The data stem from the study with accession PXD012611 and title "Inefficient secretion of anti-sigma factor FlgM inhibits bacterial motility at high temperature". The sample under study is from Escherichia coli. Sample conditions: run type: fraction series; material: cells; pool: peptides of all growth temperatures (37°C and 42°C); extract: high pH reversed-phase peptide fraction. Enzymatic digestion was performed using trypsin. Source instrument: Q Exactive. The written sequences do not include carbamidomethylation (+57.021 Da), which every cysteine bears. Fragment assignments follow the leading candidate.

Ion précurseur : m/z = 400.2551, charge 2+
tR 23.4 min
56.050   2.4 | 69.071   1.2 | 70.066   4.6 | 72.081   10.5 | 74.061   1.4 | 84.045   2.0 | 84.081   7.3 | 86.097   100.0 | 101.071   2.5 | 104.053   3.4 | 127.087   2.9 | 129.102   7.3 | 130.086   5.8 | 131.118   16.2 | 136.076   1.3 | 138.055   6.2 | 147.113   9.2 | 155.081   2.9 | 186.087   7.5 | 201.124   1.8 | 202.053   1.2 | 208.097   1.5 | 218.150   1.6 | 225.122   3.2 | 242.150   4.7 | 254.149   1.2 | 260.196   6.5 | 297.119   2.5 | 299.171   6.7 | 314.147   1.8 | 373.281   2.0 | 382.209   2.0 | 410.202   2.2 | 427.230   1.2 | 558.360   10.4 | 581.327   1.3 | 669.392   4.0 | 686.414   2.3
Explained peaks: y1 147.113, y2 260.196, y3 373.281, y5 558.360, y6 686.414, b2 242.150, b3 299.171, b4 427.230, y1-H2O 129.102, y1-NH3 130.086, y6-NH3 669.392, b2-NH3 225.122, b4-NH3 410.202, int QG 186.087, int QGQ 314.147, immonium Q-NH3 84.045, immonium K-NH3 84.081, immonium L/I 86.097, immonium Q 101.071
Rank 1: LQGQILK, secure, 99%
Modified residues: none
Theoretical neutral mass: 798.4963 Da
Mass error: -0.9 ppm
Matched intensity: 74%
Bond coverage: 6 of 6
Protein match: 5-oxoprolinase subunit C (pxpC, P75745)
Species: Escherichia coli
Precursor neutral mass: 798.496 Da
Order not shown by the fragments: none